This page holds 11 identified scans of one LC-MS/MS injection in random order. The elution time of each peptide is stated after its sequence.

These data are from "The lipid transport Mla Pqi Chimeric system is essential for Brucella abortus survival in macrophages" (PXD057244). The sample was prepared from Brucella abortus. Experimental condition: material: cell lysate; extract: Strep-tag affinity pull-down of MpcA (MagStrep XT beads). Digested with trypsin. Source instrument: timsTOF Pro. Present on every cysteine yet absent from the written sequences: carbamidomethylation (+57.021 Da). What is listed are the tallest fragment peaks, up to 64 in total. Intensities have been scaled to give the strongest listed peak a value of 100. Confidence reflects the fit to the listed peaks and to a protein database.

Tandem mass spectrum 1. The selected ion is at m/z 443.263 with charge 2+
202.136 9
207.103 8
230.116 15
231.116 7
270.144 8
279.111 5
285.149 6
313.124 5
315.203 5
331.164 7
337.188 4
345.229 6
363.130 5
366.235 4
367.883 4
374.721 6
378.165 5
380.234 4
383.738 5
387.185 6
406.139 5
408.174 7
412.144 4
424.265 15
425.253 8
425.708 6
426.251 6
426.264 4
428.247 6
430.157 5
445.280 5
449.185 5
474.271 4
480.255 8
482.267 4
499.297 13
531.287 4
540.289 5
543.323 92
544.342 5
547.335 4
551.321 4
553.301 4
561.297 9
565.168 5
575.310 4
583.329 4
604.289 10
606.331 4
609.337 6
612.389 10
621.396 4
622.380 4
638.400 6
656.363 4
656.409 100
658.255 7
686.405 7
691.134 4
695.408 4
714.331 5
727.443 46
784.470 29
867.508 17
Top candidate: TGALTPVAR
Chance of being right: 0.99
Alternatives: none close
Fragment annotation:
b3 230.116
y3 345.229
y8-18^2+ 383.738
y4-18 424.265
y4-17 425.253
y5 543.323
y6-18 638.400
y6 656.409
y7 727.443
y8 784.470
RT: 17.0 min

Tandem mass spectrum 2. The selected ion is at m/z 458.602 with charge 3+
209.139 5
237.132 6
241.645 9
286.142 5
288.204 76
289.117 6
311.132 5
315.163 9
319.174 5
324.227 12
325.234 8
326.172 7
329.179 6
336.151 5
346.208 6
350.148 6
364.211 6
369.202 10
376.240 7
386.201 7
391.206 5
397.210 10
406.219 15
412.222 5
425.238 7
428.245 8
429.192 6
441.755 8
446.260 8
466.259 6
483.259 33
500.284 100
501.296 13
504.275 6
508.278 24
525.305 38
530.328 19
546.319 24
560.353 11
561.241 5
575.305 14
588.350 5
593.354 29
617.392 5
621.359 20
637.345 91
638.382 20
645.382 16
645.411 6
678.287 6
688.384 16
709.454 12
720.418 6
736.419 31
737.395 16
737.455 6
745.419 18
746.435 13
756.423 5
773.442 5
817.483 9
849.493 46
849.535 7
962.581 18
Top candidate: KADPIIVHPDIR
Chance of being right: 0.99
Alternatives: none close
Fragment annotation:
y2 288.204
b3 315.163
y5^2+ 319.174
int. PII 324.227
int. DPI 326.172
int. HPD 350.148
y3-17 386.201
int. ADPI 397.210
b4 412.222
y4-17 483.259
y4 500.284
b5-17 508.278
b5 525.305
y9^2+ 530.328
b6-17 621.359
y5 637.345
b6 638.382
b7-17 720.418
y6 736.419
b7 737.455
y7 849.493
y8 962.581
RT: 23.9 min

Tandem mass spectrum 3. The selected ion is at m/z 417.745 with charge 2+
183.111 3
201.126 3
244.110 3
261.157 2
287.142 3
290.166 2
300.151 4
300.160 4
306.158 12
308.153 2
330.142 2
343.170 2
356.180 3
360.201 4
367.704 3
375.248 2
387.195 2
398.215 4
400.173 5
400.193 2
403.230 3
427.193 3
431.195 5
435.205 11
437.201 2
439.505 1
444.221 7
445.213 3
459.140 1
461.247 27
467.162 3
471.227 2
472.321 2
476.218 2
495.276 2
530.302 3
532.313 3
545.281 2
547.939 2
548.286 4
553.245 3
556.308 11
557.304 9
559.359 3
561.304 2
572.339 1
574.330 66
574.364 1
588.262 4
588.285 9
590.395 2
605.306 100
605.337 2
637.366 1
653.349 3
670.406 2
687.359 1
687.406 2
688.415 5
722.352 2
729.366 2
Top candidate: FLLTANR
Chance of being right: 0.95
Alternatives: none close
Fragment annotation:
b2 261.157
y3-17 343.170
y3 360.201
y4-17 444.221
y4 461.247
y5-17 557.304
y5 574.330
y6 687.406
RT: 27.0 min

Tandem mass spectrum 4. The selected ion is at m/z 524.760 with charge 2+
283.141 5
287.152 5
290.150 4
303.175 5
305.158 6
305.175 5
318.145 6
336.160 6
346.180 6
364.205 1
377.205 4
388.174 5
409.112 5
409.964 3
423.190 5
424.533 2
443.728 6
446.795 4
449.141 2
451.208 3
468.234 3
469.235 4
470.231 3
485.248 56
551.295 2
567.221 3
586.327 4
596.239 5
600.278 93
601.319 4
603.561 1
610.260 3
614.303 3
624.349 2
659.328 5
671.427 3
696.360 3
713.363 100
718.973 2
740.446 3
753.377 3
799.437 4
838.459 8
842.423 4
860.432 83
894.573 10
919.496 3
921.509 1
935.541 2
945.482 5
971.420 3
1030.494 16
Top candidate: STFLDYFR
Chance of being right: 0.99
Alternatives: none close
Fragment annotation:
y2-17 305.158
b3-18 318.145
b3 336.160
y3 485.248
y4 600.278
y5 713.363
y6-18 842.423
y6 860.432
RT: 42.6 min

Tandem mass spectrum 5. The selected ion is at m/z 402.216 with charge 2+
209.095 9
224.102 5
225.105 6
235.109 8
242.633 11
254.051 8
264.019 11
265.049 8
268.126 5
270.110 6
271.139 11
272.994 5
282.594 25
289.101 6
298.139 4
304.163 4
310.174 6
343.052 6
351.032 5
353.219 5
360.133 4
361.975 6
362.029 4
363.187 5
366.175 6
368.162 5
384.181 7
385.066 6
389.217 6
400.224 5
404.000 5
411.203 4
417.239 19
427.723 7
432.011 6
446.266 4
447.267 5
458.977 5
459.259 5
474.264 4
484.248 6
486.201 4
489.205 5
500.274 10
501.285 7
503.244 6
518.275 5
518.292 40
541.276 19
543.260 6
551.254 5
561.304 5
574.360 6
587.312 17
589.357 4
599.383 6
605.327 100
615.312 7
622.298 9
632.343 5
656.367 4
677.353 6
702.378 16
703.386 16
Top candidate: TPSTIER
Chance of being right: 0.99
Alternatives: none close
Fragment annotation:
b3-18 268.126
y2 304.163
y3-17 400.224
y3 417.239
b5 500.274
y4 518.292
y5-18 587.312
y5 605.327
y6 702.378
RT: 10.0 min

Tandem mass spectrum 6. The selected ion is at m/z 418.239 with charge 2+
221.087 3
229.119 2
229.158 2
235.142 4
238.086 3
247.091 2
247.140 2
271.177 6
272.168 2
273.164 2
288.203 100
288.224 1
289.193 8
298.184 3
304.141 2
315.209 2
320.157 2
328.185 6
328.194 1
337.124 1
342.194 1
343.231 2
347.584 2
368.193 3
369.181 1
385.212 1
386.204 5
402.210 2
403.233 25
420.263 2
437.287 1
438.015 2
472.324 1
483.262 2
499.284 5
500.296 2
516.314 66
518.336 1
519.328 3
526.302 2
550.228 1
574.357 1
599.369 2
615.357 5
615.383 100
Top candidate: GYVLDLR
Chance of being right: 0.99
Alternatives: none close
Fragment annotation:
int. LD 229.119
y2-17 271.177
y2 288.203
b3 320.157
int. VLD 328.185
y3-17 386.204
y3 403.233
y4-17 499.284
y4 516.314
y5 615.383
RT: 32.2 min

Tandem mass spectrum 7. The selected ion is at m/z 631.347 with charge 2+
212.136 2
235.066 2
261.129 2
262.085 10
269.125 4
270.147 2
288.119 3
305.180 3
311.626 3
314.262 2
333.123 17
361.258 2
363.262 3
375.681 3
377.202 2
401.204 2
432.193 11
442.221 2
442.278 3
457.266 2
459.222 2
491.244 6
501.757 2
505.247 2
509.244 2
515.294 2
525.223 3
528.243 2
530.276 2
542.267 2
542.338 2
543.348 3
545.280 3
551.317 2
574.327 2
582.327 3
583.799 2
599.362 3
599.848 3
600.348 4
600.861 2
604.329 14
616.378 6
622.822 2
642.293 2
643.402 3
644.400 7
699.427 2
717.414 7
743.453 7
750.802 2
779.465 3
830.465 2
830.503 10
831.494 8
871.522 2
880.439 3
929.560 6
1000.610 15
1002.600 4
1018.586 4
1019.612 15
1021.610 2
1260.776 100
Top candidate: NM[+15.9949]AVLILDATGK
Chance of being right: 0.99
Alternatives: none close
Fragment annotation:
b2 262.085
b3-64 269.125
int. DAT 288.119
y3 305.180
b3 333.123
int. LDAT 401.204
b4 432.193
y5 491.244
b5-17 528.243
b5 545.280
y11^2+ 574.327
y6 604.329
parent-17^2+ 622.822
y7 717.414
y8 830.503
y9 929.560
y10 1000.610
RT: 35.9 min

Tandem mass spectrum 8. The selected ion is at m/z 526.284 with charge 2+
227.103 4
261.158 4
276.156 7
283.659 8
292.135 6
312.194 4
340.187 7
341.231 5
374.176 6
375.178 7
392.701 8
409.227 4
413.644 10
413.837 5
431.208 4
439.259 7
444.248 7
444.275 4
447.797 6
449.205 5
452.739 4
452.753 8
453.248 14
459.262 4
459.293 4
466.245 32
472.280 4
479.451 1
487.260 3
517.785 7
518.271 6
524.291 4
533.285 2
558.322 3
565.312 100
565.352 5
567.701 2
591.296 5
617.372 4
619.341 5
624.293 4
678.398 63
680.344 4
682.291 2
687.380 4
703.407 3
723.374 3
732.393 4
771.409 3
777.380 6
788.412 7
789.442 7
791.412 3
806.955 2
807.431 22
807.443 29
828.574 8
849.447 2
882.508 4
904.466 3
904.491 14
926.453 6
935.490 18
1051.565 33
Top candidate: FPEIVGAYR
Chance of being right: 0.99
Alternatives: none close
Fragment annotation:
int. PE 227.103
int. PEI 340.187
b3 374.176
y3 409.227
int. PEIV 439.259
y8^2+ 452.753
a4 459.262
y4 466.245
b4 487.260
y5 565.312
y6 678.398
y7-18 789.442
y7 807.431
y8 904.491
parent 1051.565
RT: 35.2 min

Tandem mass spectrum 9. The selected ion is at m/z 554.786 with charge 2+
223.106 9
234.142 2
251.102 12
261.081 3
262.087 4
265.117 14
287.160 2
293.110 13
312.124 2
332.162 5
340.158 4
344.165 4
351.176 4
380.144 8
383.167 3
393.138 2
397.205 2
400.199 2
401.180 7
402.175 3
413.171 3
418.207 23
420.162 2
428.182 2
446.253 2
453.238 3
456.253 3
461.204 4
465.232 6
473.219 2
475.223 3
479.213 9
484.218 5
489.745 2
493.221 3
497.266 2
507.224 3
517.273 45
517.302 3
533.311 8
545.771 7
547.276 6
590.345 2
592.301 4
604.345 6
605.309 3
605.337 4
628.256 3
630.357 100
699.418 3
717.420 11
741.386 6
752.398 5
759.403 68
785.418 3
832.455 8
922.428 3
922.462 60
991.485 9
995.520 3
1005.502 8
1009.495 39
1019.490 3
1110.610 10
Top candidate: VSYEIVQDR
Chance of being right: 0.99
Alternatives: none close
Fragment annotation:
int. SY-28 223.106
int. SY 251.102
b3-18 332.162
int. SYE 380.144
y3-17 401.180
y3 418.207
b4-18 461.204
b4 479.213
y4 517.273
b5 592.301
y5 630.357
y6-18 741.386
y6 759.403
y7 922.462
y8-18 991.485
y8 1009.495
Further peaks fit a co-eluting peptide: NYDLAGTTVR, charge 2, m/z 555.28; its peaks: b3 393.138, y6 604.345, y8 832.455, y9 995.520
RT: 23.5 min

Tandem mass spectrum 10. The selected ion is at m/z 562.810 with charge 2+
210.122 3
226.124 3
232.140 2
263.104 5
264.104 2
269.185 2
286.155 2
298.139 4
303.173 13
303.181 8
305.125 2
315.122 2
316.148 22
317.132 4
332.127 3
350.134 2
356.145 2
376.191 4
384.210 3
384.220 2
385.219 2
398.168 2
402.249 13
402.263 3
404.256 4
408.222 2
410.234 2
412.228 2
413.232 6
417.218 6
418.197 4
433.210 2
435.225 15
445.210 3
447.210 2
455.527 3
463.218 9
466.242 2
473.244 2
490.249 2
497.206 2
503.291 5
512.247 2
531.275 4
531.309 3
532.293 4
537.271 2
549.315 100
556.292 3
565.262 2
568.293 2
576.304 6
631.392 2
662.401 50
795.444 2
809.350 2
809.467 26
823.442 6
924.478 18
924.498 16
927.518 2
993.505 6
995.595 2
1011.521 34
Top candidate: LSDFLFVAGR
Chance of being right: 0.99
Alternatives: none close
Fragment annotation:
y2 232.140
int. DF 263.104
y3-17 286.155
b3-18 298.139
y3 303.181
b3 316.148
int. SDF-18 332.127
int. SDF 350.134
int. DFL 376.191
y4-17 385.219
y4 402.249
a4 435.225
b4-18 445.210
b4 463.218
y5-17 532.293
y5 549.315
b5 576.304
y6 662.401
y7 809.467
y8 924.498
y9-18 993.505
y9 1011.521
RT: 41.8 min

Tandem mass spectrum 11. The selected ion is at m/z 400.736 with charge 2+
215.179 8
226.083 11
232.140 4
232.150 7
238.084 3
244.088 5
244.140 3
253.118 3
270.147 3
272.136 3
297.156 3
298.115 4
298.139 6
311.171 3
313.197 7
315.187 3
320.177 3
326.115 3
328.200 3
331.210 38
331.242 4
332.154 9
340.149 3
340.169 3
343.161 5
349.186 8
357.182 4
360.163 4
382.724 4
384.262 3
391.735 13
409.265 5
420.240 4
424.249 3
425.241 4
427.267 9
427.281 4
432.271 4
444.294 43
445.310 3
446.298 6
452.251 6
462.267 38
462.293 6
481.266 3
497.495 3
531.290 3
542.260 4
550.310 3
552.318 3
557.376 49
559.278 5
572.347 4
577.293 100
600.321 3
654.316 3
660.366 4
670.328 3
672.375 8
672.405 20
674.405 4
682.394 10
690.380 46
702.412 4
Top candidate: QDLLVGR
Chance of being right: 0.99
Alternatives: none close
Fragment annotation:
b2-18 226.083
y2 232.140
y3-18 313.197
y3 331.210
b3-17 340.149
b3 357.182
parent-18^2+ 391.735
y4-17 427.267
y4 444.294
b4-18 452.251
y5 557.376
y6 672.405
RT: 21.7 min